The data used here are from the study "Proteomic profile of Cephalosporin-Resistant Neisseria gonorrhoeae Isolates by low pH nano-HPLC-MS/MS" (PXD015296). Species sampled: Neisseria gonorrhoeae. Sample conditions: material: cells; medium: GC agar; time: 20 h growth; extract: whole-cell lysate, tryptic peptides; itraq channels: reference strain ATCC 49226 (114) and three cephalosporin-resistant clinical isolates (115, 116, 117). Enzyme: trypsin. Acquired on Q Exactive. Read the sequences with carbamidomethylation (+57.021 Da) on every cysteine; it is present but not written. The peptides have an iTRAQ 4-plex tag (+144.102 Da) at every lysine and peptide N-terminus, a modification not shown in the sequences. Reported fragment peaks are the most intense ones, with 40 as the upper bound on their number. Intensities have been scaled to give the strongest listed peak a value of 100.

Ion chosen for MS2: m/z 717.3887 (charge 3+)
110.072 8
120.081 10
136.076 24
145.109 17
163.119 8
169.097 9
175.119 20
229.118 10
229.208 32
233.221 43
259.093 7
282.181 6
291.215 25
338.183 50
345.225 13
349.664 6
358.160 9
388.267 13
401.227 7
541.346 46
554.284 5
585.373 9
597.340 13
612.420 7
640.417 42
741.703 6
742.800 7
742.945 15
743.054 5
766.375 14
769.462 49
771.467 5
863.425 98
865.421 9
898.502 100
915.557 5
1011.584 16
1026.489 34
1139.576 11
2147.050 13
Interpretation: LSPVVEEILYPALEDYR
P(correct): 99%
Not ruled out: none in contention
Chemical formula: C97[13C]3H156N21[15N]O30
Monoisotopic mass: 2149.1429 Da
Matched intensity: 71%
Cleavages seen: 11 of 16
Neutral mass: 2149.144 Da
Labelled peaks: immonium Y (136.076), cleaved tag (145.109), int(PA) (169.097), y1 (175.119), int(VE) (229.118), int(EE) (259.093), int(PAL) (282.181), y2 (338.183), b2 (345.225), int(VEE) (358.160), b4 (541.346), int(PVVEE) (554.284), a5 (612.420), b5 (640.417), y6 (766.375), b6 (769.462), y7 (863.425), b7 (898.502), b8 (1011.584), y8 (1026.489), y9 (1139.576)